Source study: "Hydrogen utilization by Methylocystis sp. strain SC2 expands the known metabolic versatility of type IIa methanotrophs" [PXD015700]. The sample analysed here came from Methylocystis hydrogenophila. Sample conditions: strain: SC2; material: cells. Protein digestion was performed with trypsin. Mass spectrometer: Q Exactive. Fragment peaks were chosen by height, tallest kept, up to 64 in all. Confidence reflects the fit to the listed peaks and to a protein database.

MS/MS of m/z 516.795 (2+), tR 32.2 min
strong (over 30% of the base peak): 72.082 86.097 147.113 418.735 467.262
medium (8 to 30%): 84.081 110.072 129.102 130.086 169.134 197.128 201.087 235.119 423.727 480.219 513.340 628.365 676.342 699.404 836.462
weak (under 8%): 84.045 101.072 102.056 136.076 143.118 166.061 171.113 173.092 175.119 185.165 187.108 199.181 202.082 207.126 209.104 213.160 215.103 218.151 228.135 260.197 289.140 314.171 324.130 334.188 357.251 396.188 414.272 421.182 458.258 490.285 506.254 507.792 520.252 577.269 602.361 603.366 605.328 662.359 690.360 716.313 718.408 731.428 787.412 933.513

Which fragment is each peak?
  147.113 y1
  260.197 y2
  357.251 y3
  414.272 y4
  513.340 y5
  628.365 y6
  699.404 y7
  836.462 y8
  418.735 y8^2
  933.513 y9
  467.262 y9^2
  197.128 b2
  334.188 b3
  520.252 b5
  676.342 b7
  129.102 y1-H2O
  130.086 y1-NH3
  458.258 y9-H2O^2
  169.134 a2
  507.792 prec-H2O^2
  187.108 int DV-CO
  207.126 int PH-CO
  209.104 int HA
  215.103 int DV
  235.119 int PH
  324.130 int HAD
  421.182 int PHAD
  577.269 int PHADVG
  72.082 V immonium
  84.081 K-NH3 immonium
  86.097 L/I immonium
  110.072 H immonium

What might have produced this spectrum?
* VPHADVGPIK [confident]